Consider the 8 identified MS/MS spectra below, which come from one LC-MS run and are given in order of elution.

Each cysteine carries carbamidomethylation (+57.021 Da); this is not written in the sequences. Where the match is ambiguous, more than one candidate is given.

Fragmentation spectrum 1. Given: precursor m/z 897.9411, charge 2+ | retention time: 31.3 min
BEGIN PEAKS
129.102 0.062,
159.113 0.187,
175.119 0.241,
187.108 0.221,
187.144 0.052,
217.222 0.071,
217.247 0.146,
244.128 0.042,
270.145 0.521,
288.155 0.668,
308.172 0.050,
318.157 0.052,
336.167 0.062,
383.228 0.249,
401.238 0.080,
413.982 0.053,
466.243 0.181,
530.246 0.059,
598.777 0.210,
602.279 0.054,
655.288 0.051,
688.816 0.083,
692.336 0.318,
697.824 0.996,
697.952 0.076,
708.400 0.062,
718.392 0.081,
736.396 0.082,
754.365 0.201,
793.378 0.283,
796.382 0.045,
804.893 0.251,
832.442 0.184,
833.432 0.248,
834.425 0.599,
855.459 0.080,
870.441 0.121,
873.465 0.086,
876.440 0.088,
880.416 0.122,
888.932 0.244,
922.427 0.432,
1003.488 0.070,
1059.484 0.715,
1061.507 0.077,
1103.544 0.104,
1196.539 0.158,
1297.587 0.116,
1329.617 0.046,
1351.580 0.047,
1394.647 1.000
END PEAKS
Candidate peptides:
#1 SVTLPTHHETPEYQR | very high
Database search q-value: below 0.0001
Source protein: Acyl-coenzyme A thioesterase 11 (Acot11, Q8VHQ9)
Organism: Mus musculus
Annotated peaks:
| m/z | ion |
|---|---|
| 159.113 | a2 |
| 175.119 | y1 |
| 187.108 | b2 |
| 270.145 | b3-H2O |
| 288.155 | b3 |
| 318.157 | int. PTH-H2O |
| 336.167 | int. PTH |
| 383.228 | b4-H2O |
| 401.238 | b4 |
| 466.243 | y3 |
| 530.246 | y8++ |
| 598.777 | y9++ |
| 688.816 | y11-H2O++ |
| 692.336 | y5 |
| 697.824 | y11++ |
| 708.400 | a7 |
| 718.392 | b7-H2O |
| 736.396 | b7 |
| 754.365 | y12++ |
| 793.378 | y6 |
| 796.382 | y13-NH3++ |
| 804.893 | y13++ |
| 855.459 | b8-H2O |
| 873.465 | b8 |
| 888.932 | precursor-H2O++ |
| 922.427 | y7 |
| 1059.484 | y8 |
| 1103.544 | b10 |
| 1196.539 | y9 |
| 1297.587 | y10 |
| 1394.647 | y11 |

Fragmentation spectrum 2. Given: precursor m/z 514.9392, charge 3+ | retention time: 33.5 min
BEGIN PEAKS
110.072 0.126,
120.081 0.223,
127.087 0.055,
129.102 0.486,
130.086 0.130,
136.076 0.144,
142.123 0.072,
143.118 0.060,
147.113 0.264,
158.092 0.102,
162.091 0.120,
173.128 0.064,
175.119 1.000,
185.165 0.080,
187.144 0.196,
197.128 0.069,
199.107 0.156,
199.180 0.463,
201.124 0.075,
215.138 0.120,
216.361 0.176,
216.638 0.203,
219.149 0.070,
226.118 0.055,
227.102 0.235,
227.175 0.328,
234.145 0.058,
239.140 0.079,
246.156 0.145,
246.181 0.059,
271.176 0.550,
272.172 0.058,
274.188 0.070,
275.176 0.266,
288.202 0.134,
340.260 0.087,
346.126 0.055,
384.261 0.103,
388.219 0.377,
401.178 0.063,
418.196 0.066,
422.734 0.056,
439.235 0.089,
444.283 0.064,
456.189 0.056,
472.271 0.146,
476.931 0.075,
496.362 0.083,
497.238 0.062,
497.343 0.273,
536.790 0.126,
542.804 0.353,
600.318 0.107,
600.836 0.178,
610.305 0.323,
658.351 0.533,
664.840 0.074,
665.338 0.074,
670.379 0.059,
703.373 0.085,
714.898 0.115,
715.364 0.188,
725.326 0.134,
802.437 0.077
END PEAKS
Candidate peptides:
#1 LTEDPEKQTLPGSK | very high
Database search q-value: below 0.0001
Source protein: Nicotinate phosphoribosyltransferase (Naprt, Q8CC86)
Organism: Mus musculus
Annotated peaks:
| m/z | ion |
|---|---|
| 129.102 | y1-H2O |
| 130.086 | y1-NH3 |
| 147.113 | y1 |
| 187.144 | a2 |
| 197.128 | b2-H2O |
| 215.138 | b2 |
| 234.145 | y2 |
| 388.219 | y4 |
| 542.804 | y10++ |
| 600.318 | y11++ |
| 664.840 | y12++ |
| 665.338 | y12++ 13C |
| 715.364 | y13++ |

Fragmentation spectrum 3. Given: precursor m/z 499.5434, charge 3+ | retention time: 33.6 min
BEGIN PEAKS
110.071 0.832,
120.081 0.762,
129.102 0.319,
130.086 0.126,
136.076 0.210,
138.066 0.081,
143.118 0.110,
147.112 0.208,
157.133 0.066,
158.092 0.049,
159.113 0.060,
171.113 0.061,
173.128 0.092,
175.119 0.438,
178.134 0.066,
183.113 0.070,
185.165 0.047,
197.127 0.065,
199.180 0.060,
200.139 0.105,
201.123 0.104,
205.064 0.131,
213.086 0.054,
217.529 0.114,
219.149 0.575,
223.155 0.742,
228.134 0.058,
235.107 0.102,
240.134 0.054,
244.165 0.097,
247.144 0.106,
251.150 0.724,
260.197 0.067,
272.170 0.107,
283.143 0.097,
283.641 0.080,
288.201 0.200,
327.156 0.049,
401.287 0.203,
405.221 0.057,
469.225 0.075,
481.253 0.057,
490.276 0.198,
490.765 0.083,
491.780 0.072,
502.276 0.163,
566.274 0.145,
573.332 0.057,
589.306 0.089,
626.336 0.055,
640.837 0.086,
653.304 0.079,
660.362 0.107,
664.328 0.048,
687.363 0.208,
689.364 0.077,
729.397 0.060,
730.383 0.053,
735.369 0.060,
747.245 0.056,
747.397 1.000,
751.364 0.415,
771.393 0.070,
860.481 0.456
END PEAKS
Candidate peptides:
#1 EEM[Oxidation]DHSVSPFM[Oxidation]R | high
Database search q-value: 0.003
Source protein: Sulfotransferase 1 family member D1 (Sult1d1, Q3UZZ6)
Organism: Mus musculus
Annotated peaks:
| m/z | ion |
|---|---|
| 110.071 | Imm-H |
| 120.081 | Imm-F |
| 158.092 | y1-NH3 |
| 175.119 | y1 |
| 283.641 | y4++ |
| 327.156 | y5++ |
| 405.221 | y3-CH4SO |
| 469.225 | y3 |
| 502.276 | y4-CH4SO |
| 566.274 | y4 |
| 589.306 | y5-CH4SO |
| 653.304 | y5 |
Probably co-isolated: HLSSGDLLR, 2+, precursor 499.27. Ions: b2 251.150, y2 288.201, y3 401.287, y5 573.332, y6 660.362, y7 747.397, y8 860.481

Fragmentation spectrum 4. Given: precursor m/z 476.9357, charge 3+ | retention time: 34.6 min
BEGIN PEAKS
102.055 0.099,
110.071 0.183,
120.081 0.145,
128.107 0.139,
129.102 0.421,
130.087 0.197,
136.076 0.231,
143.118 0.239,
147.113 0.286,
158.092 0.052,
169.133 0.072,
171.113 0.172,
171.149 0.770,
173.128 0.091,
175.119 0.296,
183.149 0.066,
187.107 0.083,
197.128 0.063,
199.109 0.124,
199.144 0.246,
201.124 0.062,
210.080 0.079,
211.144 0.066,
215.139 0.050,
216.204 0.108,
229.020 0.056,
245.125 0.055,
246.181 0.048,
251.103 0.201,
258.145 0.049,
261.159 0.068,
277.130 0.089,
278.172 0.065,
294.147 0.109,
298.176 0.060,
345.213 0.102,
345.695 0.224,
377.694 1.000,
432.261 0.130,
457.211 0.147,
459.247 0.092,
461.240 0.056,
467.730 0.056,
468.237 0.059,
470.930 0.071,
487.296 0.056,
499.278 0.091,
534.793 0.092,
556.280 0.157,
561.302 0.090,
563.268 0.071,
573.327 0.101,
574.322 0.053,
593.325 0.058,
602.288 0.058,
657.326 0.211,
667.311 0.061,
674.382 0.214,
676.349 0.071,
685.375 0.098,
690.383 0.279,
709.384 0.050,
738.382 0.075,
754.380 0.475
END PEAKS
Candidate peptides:
#1 RRLEAELEAVSR | high
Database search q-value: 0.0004
Annotated peaks:
| m/z | ion |
|---|---|
| 102.055 | Imm-E |
| 158.092 | y1-NH3 |
| 175.119 | y1 |
| 245.125 | y2-NH3 |
| 278.172 | b4++ |
| 432.261 | y4 |
| 470.930 | precursor-H2O+++ |
| 499.278 | b8++ |
| 534.793 | b9++ |
| 561.302 | y5 |
| 674.382 | y6 |
| 738.382 | b6-NH3 |

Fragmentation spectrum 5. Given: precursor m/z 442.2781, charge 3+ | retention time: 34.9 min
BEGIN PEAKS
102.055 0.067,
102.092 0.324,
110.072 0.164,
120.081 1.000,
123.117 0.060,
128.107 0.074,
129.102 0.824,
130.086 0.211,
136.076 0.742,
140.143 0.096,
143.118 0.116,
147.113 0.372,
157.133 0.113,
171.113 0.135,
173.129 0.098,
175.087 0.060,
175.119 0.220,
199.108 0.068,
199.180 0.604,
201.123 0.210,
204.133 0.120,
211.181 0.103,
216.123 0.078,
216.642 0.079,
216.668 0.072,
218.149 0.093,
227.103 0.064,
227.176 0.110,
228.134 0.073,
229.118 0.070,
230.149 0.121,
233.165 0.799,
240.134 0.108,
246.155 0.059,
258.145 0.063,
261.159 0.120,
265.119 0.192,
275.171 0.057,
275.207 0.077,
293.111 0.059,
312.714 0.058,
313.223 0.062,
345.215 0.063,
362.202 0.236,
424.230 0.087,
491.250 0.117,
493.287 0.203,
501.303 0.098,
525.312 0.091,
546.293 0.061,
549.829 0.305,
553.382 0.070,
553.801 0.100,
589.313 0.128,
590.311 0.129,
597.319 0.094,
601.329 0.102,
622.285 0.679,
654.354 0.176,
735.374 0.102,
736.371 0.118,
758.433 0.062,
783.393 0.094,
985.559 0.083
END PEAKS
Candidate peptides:
#1 LILGGLEKPEKK | very high
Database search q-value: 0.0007
Source protein: Microsomal triglyceride transfer protein large subunit (Mttp, O08601)
Organism: Mus musculus
Annotated peaks:
| m/z | ion |
|---|---|
| 102.055 | Imm-E |
| 129.102 | y1-H2O |
| 130.086 | y1-NH3 |
| 147.113 | y1 |
| 199.180 | a2 |
| 227.176 | b2 |
| 275.207 | y2 |
| 493.287 | y9++ |
| 501.303 | y4 |
| 549.829 | y10++ |
| 758.433 | y6 |
| 985.559 | y9 |

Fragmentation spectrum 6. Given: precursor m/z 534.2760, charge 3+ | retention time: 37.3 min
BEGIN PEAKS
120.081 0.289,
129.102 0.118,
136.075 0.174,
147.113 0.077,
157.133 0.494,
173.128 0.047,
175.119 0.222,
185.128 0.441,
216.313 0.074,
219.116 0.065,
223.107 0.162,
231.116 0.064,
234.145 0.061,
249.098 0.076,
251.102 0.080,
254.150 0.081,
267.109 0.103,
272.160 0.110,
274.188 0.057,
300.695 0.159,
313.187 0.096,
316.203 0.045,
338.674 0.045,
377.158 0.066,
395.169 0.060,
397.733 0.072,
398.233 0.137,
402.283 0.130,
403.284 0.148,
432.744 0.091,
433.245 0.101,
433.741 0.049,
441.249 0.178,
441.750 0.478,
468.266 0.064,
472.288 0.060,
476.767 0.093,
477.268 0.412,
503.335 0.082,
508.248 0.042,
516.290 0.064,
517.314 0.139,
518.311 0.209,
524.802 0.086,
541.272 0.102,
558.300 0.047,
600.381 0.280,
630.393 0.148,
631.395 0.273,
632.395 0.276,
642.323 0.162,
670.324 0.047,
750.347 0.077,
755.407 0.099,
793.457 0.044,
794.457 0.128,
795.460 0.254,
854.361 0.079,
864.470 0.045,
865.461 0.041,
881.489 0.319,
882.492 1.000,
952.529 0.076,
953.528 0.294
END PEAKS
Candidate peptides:
#1 EHQISSGDFPSLRK | high
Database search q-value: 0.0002
Source protein: EH domain-containing protein 1 (Ehd1, Q9WVK4)
Organism: Mus musculus
Annotated peaks:
| m/z | ion |
|---|---|
| 120.081 | Imm-F |
| 129.102 | y1-H2O |
| 147.113 | y1 |
| 249.098 | b2-H2O |
| 267.109 | b2 |
| 300.695 | y5++ |
| 377.158 | b3-H2O |
| 395.169 | b3 |
| 503.335 | y4 |
| 508.248 | b4 |
| 600.381 | y5 |
| 854.361 | b8 |
Probably co-isolated: LASYLDKVR, 2+, precursor 532.81. Ions: y1 175.119, b2 185.128, b3 272.160, y2 274.188, y3 402.283, y5 630.393, y6 793.457

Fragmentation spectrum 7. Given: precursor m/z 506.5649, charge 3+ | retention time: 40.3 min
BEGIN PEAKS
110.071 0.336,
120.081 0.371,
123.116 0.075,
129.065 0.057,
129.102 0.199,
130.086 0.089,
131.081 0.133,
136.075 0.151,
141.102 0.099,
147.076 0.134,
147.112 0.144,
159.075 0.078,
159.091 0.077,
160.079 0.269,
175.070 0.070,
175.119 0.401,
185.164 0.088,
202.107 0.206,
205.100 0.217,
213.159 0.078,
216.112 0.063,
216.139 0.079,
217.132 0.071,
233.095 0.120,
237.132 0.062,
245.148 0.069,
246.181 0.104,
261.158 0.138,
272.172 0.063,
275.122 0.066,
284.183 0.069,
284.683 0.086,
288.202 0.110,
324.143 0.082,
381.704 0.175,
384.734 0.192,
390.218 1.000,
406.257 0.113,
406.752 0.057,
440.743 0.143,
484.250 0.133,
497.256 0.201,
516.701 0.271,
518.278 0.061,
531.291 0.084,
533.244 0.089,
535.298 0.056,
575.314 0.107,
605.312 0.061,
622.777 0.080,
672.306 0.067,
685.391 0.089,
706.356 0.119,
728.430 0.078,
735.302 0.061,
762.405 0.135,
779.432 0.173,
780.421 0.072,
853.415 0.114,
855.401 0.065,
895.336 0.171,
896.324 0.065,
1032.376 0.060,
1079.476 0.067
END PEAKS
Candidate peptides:
#1 SSVLVHCSDGWDR | very high
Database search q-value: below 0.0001
Source protein: Myotubularin (Mtm1, Q9Z2C5)
Organism: Mus musculus
Annotated peaks:
| m/z | ion |
|---|---|
| 110.071 | Imm-H |
| 147.076 | a2 |
| 159.091 | Imm-W |
| 175.070 | b2 |
| 175.119 | y1 |
| 516.701 | y8++ |
| 533.244 | y4 |
| 622.777 | y10++ |
| 672.306 | y11++ |
| 735.302 | y6 |
| 895.336 | y7 |
| 1032.376 | y8 |

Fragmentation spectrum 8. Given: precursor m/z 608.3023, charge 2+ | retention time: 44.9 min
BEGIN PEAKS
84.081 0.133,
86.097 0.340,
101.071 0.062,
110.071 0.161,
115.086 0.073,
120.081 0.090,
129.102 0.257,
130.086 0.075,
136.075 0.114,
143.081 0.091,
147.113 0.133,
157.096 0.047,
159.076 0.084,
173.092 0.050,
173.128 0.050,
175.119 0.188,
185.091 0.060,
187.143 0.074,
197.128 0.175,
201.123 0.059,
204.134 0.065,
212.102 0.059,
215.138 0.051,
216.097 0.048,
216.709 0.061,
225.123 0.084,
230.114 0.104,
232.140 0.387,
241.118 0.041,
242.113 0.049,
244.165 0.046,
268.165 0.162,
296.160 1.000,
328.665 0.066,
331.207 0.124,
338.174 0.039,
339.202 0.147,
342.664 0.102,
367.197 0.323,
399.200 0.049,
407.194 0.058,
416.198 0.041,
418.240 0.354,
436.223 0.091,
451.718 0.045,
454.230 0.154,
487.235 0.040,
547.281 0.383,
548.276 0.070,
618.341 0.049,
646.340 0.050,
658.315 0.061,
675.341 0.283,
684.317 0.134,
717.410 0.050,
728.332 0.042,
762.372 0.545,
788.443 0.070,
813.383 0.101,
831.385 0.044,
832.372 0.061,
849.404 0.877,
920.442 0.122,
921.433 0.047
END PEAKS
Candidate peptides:
#1 [Gln->pyro-Glu]-QIAASSQESVGR | very high
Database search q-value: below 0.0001
Source protein: Delta-1-pyrroline-5-carboxylate synthase (Aldh18a1, Q9Z110)
Organism: Mus musculus
Annotated peaks:
| m/z | ion |
|---|---|
| 86.097 | Imm-L/I |
| 101.071 | Imm-Q |
| 115.086 | int. AA-CO |
| 129.102 | int. VG-CO |
| 143.081 | int. AA |
| 157.096 | int. VG |
| 159.076 | int. AS |
| 175.119 | y1 |
| 197.128 | a2 |
| 212.102 | int. AAS-H2O |
| 216.097 | int. SQ |
| 225.123 | b2 |
| 230.114 | int. AAS |
| 232.140 | y2 |
| 268.165 | a3 |
| 296.160 | b3 |
| 331.207 | y3 |
| 338.174 | y6++ |
| 339.202 | a4 |
| 367.197 | b4 |
| 416.198 | y8-H2O++ |
| 418.240 | y4 |
| 436.223 | b5-H2O |
| 451.718 | y9-H2O++ |
| 454.230 | b5 |
| 487.235 | y10-H2O++ |
| 547.281 | y5 |
| 658.315 | y6-NH3 |
| 675.341 | y6 |
| 762.372 | y7 |
| 832.372 | y8-NH3 |
| 849.404 | y8 |
| 920.442 | y9 |

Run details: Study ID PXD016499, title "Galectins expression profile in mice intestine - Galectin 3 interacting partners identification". The origin of the sample is Mus musculus. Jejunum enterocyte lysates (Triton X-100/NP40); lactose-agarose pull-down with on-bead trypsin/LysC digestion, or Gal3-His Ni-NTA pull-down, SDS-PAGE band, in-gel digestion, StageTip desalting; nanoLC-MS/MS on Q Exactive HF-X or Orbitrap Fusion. Sample conditions: strain: C57BL/6; material: jejunum enterocytes. The peptides come from proteins digested with trypsin. Fragmentation: HCD.